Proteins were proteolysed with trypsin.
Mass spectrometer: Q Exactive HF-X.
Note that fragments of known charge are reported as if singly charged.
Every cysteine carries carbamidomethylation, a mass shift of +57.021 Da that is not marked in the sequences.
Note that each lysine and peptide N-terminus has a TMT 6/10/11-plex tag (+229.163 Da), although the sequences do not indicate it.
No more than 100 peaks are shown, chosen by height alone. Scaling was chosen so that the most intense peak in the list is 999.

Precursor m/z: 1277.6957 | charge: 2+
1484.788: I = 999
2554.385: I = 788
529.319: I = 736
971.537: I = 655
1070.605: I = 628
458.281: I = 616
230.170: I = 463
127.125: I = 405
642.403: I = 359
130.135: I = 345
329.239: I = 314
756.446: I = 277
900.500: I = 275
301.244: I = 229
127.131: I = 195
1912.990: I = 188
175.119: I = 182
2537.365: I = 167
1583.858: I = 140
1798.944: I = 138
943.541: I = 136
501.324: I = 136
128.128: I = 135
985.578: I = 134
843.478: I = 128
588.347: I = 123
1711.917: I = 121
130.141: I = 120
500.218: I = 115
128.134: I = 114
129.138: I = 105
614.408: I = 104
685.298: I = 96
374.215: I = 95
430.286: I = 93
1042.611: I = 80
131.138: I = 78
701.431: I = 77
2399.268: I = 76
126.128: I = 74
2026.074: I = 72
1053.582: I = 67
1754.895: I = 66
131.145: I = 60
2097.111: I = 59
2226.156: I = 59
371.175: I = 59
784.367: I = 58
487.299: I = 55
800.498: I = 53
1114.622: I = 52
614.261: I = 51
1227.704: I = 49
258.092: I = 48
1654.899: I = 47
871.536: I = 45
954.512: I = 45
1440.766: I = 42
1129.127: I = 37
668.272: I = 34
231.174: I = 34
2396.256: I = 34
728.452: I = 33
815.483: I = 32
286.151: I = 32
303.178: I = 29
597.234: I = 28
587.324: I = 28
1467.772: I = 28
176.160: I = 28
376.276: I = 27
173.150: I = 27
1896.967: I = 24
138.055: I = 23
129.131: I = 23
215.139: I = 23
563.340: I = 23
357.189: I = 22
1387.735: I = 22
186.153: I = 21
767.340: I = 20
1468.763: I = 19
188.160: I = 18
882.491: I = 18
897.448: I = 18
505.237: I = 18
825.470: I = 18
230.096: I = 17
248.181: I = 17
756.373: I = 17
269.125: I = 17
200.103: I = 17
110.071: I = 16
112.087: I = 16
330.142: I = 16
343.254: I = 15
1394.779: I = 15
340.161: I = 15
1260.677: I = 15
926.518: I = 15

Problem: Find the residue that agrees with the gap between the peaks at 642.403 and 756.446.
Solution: A residue mass of 114.043, that of asparagine (N), matches the observed gap of 114.043.

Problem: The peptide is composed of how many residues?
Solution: Number of residues: 22.

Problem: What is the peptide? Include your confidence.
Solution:
* VEAINSGAVPCLENAVITLAQR [secure]

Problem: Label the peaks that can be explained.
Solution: 112.087 -> Imm-R-NH3, 126.128 -> tag reporter, 127.125 -> tag reporter, 127.131 -> tag reporter, 128.128 -> tag reporter, 128.134 -> tag reporter, 129.131 -> tag reporter, 129.138 -> tag reporter, 130.135 -> tag reporter, 130.141 -> tag reporter, 131.138 -> tag reporter, 131.145 -> tag reporter, 175.119 -> y1, 200.103 -> AQ internal, 215.139 -> IT internal, 230.096 -> PC-CO internal, 230.170 -> intact tag, 231.174 -> intact tag isotope, 258.092 -> PC internal, 286.151 -> y2-NH3, 301.244 -> a1, 303.178 -> y2, 329.239 -> b1, 330.142 -> NSGA internal, 357.189 -> y3-NH3, 371.175 -> PCL internal, 374.215 -> y3, 430.286 -> a2, 458.281 -> b2, 487.299 -> y4, 500.218 -> PCLE internal, 501.324 -> a3, 529.319 -> b3, 588.347 -> y5, 614.261 -> PCLEN internal, 614.408 -> a4, 642.403 -> b4, 685.298 -> PCLENA internal, 701.431 -> y6, 728.452 -> a5, 756.446 -> b5, 800.498 -> y7, 815.483 -> a6, 825.470 -> b6-H2O, 843.478 -> b6, 871.536 -> y8, 882.491 -> b7-H2O, 900.500 -> b7, 943.541 -> a8, 954.512 -> b8-NH3, 971.537 -> b8, 985.578 -> y9, 1042.611 -> a9, 1053.582 -> b9-NH3, 1070.605 -> b9, 1114.622 -> y10, 1227.704 -> y11, 1387.735 -> y12, 1440.766 -> b12, 1467.772 -> y13-NH3, 1468.763 -> y13-NH3 isotope, 1484.788 -> y13, 1583.858 -> y14, 1654.899 -> y15, 1711.917 -> y16, 1754.895 -> b15, 1798.944 -> y17, 1912.990 -> y18, 2026.074 -> y19, 2097.111 -> y20, 2226.156 -> y21, 2554.385 -> precursor

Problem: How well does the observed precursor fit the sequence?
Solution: Calc. m/z 1277.6967, error -0.7 ppm.